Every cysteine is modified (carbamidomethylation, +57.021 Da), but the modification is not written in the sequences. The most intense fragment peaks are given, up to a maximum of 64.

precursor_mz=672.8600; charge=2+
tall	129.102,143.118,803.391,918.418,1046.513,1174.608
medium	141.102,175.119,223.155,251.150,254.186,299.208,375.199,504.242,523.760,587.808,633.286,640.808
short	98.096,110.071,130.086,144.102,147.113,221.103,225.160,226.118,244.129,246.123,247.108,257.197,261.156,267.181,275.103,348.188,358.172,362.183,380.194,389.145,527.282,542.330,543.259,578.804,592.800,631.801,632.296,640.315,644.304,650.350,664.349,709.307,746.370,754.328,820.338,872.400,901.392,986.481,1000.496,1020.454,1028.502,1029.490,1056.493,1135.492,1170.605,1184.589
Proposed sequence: [Acetyl]-KKENLSEVNNK (0.98)
PTMs: acetylation on the N-terminus
Elemental formula: C56H97N17O21
Precursor mass error: +0.7 ppm
Order not fixed by the main ion series: E3-V8
Annotation:
y(9)	1046.513
a(1)	143.118
y(1)-H2O	129.102
y(10)	1174.608
y(10)²⁺	587.808
b(2)	299.208
y(9)²⁺	523.760
y(3)	375.199
y(9)-NH3	1029.490
y(2)	261.156
y(1)	147.113
y(2)-NH3	244.129
y(9)-H2O	1028.502
y(1)-NH3	130.086
y(10)-H2O²⁺	578.804
precursor-NH3²⁺	664.349
y(3)-NH3	358.172

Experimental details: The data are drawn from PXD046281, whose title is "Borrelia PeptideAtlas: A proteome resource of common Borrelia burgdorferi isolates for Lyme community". The material is from Borreliella burgdorferi.